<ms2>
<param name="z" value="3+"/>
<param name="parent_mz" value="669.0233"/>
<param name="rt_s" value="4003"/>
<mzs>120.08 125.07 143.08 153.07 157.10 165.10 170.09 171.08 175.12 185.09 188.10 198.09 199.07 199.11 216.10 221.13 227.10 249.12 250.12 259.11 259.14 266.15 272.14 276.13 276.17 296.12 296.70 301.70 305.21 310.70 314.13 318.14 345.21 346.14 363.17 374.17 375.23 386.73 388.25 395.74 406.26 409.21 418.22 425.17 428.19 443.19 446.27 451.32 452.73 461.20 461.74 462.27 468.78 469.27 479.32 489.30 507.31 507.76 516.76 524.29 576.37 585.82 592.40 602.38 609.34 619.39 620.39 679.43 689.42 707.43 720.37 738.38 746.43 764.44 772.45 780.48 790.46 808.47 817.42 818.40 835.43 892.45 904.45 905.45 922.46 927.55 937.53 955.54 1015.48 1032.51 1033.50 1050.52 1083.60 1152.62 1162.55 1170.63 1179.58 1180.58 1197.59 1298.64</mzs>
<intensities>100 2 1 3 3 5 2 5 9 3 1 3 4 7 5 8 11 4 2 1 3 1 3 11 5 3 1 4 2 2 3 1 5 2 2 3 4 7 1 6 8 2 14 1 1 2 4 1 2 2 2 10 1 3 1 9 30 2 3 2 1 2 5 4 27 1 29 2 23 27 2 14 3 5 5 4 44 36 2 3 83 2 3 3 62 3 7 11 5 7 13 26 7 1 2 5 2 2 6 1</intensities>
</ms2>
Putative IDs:
  [TMTpro]-TTLSTFQSPEFSVTR 99%
Modified residues: a TMTpro tag on the N-terminus
Formula: C83[13C]7H142N20[15N]2O29
Calculated mass: 2004.0489 Da
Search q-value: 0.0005
Protein: Sorting nexin-5 (Snx5, Q9D8U8)
Protein's organism: Mus musculus
Residues whose order the peaks leave open: none
Fragment annotation:
120.08,F immonium
157.10,internal-SP-CO
175.12,y1+
185.09,internal-SP
188.10,internal-QS-CO
198.09,internal-QS-H2O
199.11,internal-PE-CO
216.10,internal-QS
221.13,internal-TF-CO
227.10,internal-PE
249.12,internal-TF
259.14,y2-NH3+
276.13,internal-FQ
276.17,y2+
296.12,internal-SPE-H2O
305.21,cleaved tag
314.13,internal-SPE
363.17,internal-FQS
374.17,internal-PEF
375.23,y3+
406.26,b1+
409.21,y7-H2O++
418.22,y7++
452.73,y8-H2O++
461.20,internal-SPEF
461.74,y8++
462.27,y4+
479.32,a2+
489.30,b2-H2O+
507.31,b2+
516.76,y9-H2O++
592.40,a3+
602.38,b3-H2O+
609.34,y5+
620.39,b3+
679.43,a4+
689.42,b4-H2O+
707.43,b4+
720.37,y6-H2O+
738.38,y6+
780.48,a5+
790.46,b5-H2O+
808.47,b5+
817.42,y7-H2O+
818.40,y7-NH3+
835.43,y7+
904.45,y8-H2O+
922.46,y8+
927.55,a6+
937.53,b6-H2O+
955.54,b6+
1032.51,y9-H2O+
1033.50,y9-NH3+
1050.52,y9+
1083.60,b7+
1152.62,b8-H2O+
1170.63,b8+
1179.58,y10-H2O+
1180.58,y10-H2O+ isotope
1197.59,y10+
1298.64,y11+

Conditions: Source species: Mus musculus. Sample conditions: extract: streptavidin-enriched biotinylated proteins; fraction: fraction 8. Protease used: trypsin. Frag. method: HCD.